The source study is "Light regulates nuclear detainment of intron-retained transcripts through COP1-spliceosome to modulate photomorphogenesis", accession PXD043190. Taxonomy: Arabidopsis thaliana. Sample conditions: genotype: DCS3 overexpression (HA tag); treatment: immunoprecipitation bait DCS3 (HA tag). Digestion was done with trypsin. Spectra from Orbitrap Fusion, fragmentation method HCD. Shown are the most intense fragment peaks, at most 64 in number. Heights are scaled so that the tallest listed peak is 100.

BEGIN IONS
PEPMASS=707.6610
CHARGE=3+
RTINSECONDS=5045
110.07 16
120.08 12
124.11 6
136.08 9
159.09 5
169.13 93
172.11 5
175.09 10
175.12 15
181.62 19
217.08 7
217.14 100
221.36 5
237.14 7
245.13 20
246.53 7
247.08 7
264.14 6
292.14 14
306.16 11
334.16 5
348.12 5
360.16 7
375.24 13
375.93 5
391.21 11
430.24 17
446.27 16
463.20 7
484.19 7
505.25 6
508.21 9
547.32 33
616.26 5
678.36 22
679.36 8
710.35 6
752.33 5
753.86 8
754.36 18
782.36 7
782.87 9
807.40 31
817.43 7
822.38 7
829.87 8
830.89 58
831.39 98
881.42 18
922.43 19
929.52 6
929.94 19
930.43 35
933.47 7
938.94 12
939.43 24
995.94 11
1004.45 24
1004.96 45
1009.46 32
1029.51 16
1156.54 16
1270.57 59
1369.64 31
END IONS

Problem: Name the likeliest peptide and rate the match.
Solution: IMDTPGHVNFSDEMTASLR
Match confidence: confident, 99%

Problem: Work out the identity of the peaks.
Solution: 110.07: immonium H, 120.08: immonium F, 175.12: y1, 217.08: int DT, 217.14: a2, 237.14: int HV, 245.13: b2, 247.08: int MD, 292.14: int PGH, 348.12: int MDT, 360.16: b3, 375.24: y3, 391.21: int PGHV, 446.27: y4, 505.25: int PGHVN, 547.32: y5, 678.36: y6, 752.33: b7, 753.86: y13(2+), 782.36: y14(2+), 807.40: y7, 822.38: y15-NH3(2+), 830.89: y15(2+), 831.39: y15(2+)+i, 881.42: y16(2+), 922.43: y8, 929.94: y17-H2O(2+), 930.43: y17-NH3(2+), 938.94: y17(2+), 939.43: y17(2+)+i, 995.94: y18-NH3(2+), 1004.45: y18(2+), 1004.96: y18(2+)+i, 1009.46: y9, 1156.54: y10, 1270.57: y11, 1369.64: y12